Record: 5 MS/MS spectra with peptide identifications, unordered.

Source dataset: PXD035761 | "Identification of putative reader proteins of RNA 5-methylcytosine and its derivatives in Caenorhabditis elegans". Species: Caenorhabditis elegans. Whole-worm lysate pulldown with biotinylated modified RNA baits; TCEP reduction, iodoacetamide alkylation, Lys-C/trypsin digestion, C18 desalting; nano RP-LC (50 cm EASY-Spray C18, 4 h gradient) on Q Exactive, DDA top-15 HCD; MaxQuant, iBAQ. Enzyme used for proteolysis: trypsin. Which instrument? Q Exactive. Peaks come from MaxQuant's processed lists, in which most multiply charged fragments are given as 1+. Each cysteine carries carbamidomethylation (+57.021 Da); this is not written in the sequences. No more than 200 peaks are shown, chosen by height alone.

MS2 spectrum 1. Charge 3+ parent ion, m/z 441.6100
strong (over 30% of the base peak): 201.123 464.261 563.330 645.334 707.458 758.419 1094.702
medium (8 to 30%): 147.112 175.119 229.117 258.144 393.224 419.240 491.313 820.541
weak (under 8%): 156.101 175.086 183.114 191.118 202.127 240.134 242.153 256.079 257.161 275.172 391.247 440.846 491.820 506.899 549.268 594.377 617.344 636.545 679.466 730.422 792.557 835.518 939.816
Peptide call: DLLIRPNIIQK (confidence 0.90)
Formula: C60H107N17O16 | Backbone bonds with an ion: 4 of 10 | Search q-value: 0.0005 | Organism: Caenorhabditis elegans | Neutral mass: 1321.808 Da
Fragment annotation:
m/z 147.11: y1
m/z 201.12: a2
m/z 202.13: a2 iso1
m/z 229.12: b2
m/z 257.16: y2-H2O
m/z 258.14: y2-NH3
m/z 275.17: y2
m/z 491.31: y8++
m/z 1094.70: y9

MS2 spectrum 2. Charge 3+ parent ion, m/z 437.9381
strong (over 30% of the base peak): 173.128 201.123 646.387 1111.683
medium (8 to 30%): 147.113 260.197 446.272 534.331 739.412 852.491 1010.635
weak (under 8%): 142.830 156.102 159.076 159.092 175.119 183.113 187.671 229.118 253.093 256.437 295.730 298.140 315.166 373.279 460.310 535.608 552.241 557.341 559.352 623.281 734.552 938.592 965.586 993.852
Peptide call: SITPLRAAELLK (confidence 0.90)
Formula: C59H106N16O17 | Backbone bonds with an ion: 5 of 11 | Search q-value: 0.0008 | Neutral mass: 1310.792 Da
Fragment annotation:
m/z 147.11: y1
m/z 173.13: a2
m/z 183.11: b2-H2O
m/z 201.12: b2
m/z 260.20: y2
m/z 373.28: y3
m/z 1010.64: y9
m/z 1111.68: y10

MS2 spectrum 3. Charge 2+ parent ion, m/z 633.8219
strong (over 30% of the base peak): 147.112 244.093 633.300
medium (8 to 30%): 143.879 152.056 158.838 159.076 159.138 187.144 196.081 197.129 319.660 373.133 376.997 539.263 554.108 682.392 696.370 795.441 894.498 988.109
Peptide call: NEEVVWSYLK (confidence 0.99)
Formula: C59H87N13O18 | Backbone bonds with an ion: 5 of 9 | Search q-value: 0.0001 | Organism: Caenorhabditis elegans | Neutral mass: 1265.629 Da
Fragment annotation:
m/z 147.11: y1
m/z 244.09: b2
m/z 373.13: b3
m/z 696.37: y5
m/z 795.44: y6
m/z 894.50: y7

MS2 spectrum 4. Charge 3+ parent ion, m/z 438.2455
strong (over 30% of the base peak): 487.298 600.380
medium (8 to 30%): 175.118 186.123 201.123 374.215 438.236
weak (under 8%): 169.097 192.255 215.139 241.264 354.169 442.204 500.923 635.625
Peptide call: EELQNVIIAQR (confidence 0.90)
Formula: C56H97N17O19 | Backbone bonds with an ion: 4 of 10 | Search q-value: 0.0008 | Organism: Caenorhabditis elegans | Neutral mass: 1311.715 Da
Fragment annotation:
m/z 175.12: y1
m/z 354.17: b3-H2O
m/z 374.22: y3
m/z 487.30: y4
m/z 600.38: y5

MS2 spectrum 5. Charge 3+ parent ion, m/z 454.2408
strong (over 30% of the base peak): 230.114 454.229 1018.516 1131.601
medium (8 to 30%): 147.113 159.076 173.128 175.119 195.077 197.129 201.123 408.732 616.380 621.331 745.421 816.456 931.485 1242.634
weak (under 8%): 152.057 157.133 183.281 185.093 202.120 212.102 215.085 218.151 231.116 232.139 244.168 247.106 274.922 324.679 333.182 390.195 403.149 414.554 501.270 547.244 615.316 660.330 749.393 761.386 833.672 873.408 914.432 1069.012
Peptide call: TQLSDAEERLAK (confidence 0.99)
Formula: C56H97N17O22 | Backbone bonds with an ion: 8 of 11 | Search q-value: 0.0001 | Organism: Caenorhabditis elegans | Neutral mass: 1359.701 Da
Fragment annotation:
m/z 147.11: y1
m/z 201.12: y2-NH3
m/z 202.12: a2
m/z 212.10: b2-H2O
m/z 218.15: y2
m/z 230.11: b2
m/z 231.12: b2 iso1
m/z 403.15: SDAE internal
m/z 408.73: y7++
m/z 616.38: y5
m/z 621.33: y11-H2O++
m/z 745.42: y6
m/z 816.46: y7
m/z 931.49: y8
m/z 1018.52: y9
m/z 1131.60: y10
m/z 1242.63: y11-NH3